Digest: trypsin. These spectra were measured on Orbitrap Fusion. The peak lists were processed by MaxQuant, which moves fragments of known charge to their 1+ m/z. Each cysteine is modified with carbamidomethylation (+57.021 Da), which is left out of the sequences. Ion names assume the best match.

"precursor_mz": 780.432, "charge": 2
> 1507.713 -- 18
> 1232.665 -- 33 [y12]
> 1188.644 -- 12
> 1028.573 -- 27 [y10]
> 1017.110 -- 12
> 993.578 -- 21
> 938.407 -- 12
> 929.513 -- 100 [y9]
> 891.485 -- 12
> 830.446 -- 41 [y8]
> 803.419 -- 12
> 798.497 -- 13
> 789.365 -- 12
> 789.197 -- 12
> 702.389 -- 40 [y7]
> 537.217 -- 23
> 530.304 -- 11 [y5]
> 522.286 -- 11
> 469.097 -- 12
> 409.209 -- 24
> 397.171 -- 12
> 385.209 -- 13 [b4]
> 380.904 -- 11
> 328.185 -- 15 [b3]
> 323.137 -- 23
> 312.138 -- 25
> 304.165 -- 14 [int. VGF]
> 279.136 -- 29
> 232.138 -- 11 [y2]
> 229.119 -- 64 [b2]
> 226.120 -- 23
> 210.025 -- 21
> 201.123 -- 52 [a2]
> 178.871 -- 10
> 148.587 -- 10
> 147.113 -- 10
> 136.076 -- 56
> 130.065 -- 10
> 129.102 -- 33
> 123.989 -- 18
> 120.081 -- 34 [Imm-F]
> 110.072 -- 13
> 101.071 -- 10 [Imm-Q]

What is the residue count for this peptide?
15 residues in total.

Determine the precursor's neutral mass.
By the relation M = (m/z − 1.00728) × 2, M is 1558.849 Da.

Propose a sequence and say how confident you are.
DLVGFVVQTAQLGGR
Estimated probability: 0.99
Competing matches: none in contention

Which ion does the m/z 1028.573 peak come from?
m/z 1028.573 is due to y10, that is, the last 10 residues (VVQTAQLGGR), charge 1+.

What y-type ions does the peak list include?
y2, y5, y7, y8, y9, y10 and y12.

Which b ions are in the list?
b2, b3 and b4.